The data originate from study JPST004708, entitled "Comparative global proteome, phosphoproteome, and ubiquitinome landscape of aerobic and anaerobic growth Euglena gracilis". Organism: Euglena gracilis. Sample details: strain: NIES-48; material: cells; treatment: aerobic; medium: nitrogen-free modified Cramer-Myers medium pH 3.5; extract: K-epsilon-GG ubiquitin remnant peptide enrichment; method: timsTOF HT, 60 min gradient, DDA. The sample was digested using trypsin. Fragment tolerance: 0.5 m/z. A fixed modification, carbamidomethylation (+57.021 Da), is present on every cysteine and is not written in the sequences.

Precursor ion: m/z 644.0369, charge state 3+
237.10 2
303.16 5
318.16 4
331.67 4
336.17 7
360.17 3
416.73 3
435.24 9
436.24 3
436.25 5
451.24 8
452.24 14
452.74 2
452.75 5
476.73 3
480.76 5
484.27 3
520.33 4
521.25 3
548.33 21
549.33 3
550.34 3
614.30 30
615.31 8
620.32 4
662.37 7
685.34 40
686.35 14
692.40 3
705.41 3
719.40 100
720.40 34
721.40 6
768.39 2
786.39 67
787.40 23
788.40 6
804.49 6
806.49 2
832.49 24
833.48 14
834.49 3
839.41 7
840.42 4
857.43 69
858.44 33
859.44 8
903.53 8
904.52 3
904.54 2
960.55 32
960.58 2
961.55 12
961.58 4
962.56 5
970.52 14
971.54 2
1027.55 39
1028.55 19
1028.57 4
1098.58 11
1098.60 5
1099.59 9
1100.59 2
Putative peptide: HVVVLGGGLAGLATAYYLR [99%]
Monoisotopic mass: 1929.0836 Da
Matched intensity: 86%
Cleavages seen: 15 of 18
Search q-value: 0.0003
Protein match: Protoporphyrinogen oxidase (F5BT23)
Order not fixed by the main ion series: H1-V2, Y17-R19
Assignments:
b8: 719.40
y7: 857.43
y6: 786.39
y5: 685.34
y9: 1027.55
b8 iso1: 720.40
y7 iso1: 858.44
b11: 960.55
y4: 614.30
b9: 832.49
y6 iso1: 787.40
b5: 548.33
y9 iso1: 1028.55
y8: 970.52
y5 iso1: 686.35
b9 iso1: 833.48
b10++: 452.24
y10: 1098.58
b4: 435.24
y4 iso1: 615.31
y3: 451.24
b10: 903.53
y7-H2O: 839.41
b7: 662.37
b3: 336.17
b6++: 303.16
b11++: 480.76
b7++: 331.67
a5: 520.33
b3-H2O: 318.16
b5 iso1: 549.33
b10 iso1: 904.52
b4 iso1: 436.24
b9++: 416.73
b8++: 360.17
y6-H2O: 768.39
b2: 237.10
y8 iso1: 971.54